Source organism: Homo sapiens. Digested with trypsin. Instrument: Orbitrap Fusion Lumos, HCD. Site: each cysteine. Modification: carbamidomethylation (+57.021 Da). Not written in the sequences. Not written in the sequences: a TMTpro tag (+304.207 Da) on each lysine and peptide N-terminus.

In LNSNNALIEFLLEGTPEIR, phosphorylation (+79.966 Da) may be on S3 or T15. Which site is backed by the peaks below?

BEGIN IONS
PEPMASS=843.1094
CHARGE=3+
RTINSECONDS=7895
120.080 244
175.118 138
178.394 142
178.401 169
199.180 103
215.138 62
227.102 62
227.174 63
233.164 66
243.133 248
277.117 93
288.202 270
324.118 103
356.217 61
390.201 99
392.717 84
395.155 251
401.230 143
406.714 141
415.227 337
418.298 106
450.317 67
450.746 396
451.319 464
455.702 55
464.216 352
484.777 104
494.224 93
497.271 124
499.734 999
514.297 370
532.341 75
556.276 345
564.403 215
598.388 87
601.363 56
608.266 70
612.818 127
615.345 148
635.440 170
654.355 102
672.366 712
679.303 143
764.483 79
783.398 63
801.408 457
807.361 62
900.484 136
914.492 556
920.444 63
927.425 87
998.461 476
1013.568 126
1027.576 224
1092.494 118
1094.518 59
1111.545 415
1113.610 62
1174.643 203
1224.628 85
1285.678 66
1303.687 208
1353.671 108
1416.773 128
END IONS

S3 is the site: LNS[+79.9663]NNALIEFLLEGTPEIR. y6 at 672.366, y8 at 914.492 and b6 at 998.461 can be matched with the modification on S3, but not with it on T15.

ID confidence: confident, 99%
Matched peaks: {"y1": 175.118, "y2": 288.202, "y4": 514.297, "y5": 615.345, "y6": 672.366, "y7": 801.408, "y8": 914.492, "y9": 1027.576, "y10": 1174.643, "y11": 1303.687, "y12": 1416.773, "b1": 418.298, "b2": 532.341, "b5": 927.425, "b6": 998.461, "b7": 1111.545, "b8": 1224.628, "b9": 1353.671, "y4-NH3": 497.271, "y6-H2O": 654.355, "y7-H2O": 783.398, "y11-H2O": 1285.678, "b3-H3PO4": 601.363, "b6-H3PO4": 900.484, "b7-H3PO4": 1013.568, "b7-NH3": 1094.518, "internal LI-CO": 199.180, "internal IE-CO": 215.138, "internal PE": 227.102, "internal LI": 227.174, "internal IE": 243.133, "internal EF": 277.117, "internal LIE": 356.217, "internal IEF": 390.201, "imm(F)": 120.080}